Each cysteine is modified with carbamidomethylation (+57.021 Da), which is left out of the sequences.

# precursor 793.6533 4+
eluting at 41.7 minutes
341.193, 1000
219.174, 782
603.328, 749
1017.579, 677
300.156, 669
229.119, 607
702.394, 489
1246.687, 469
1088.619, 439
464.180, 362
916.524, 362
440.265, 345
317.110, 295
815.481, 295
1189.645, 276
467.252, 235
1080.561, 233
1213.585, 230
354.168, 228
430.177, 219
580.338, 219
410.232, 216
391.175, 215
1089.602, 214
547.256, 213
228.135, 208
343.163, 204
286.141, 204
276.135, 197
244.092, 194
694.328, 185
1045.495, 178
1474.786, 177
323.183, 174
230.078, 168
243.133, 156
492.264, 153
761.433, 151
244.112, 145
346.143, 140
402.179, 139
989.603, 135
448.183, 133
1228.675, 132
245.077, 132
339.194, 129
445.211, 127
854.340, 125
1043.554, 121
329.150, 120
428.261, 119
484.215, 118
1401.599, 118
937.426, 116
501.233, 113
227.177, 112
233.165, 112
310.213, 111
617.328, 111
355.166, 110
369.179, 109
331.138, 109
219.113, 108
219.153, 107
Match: GFAGDVFGWFSNDLAIDLGTATTLVYVHGK
Probability: 99%
Elemental formula: C148H215N35O43
Monoisotopic mass: 3170.5713 Da
Precursor mass error: +4.0 ppm
Matched intensity: 63%
Taxon: Nitrospira moscoviensis
Neutral mass: 3170.584 Da
Order not fixed by the main ion series: G1-A3, G4-D5, G8-W9, F10-I16, D17-L18, H28-K30
Peak assignments: y3 = 341.19, y4 = 440.27, y5 = 603.33, y6 = 702.39, y7 = 815.48, y8 = 916.52, y9 = 1017.58, y10 = 1088.62, y11 = 1189.65, y12 = 1246.69, y14 = 1474.79, y14^3 = 492.26, b3 = 276.14, b5 = 448.18, b6 = 547.26, b7 = 694.33, b9 = 937.43, y3-H2O = 323.18, y12-H2O = 1228.68, b5-H2O = 430.18, int(FA) = 219.11, int(DL) = 229.12, int(ND) = 230.08, int(AGD) = 244.09, int(DLG) = 286.14, int(DLA) = 300.16, int(SND) = 317.11, int(NDL) = 343.16, int(FGW) = 391.18, int(FSND) = 464.18

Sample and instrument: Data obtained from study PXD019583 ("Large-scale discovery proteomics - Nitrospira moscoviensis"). Taxonomy: Nitrospira moscoviensis. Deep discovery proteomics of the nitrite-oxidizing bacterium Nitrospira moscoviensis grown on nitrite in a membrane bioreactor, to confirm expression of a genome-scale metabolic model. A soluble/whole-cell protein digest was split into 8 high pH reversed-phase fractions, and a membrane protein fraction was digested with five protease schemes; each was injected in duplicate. Digestion enzyme: trypsin. These spectra were measured on Q Exactive.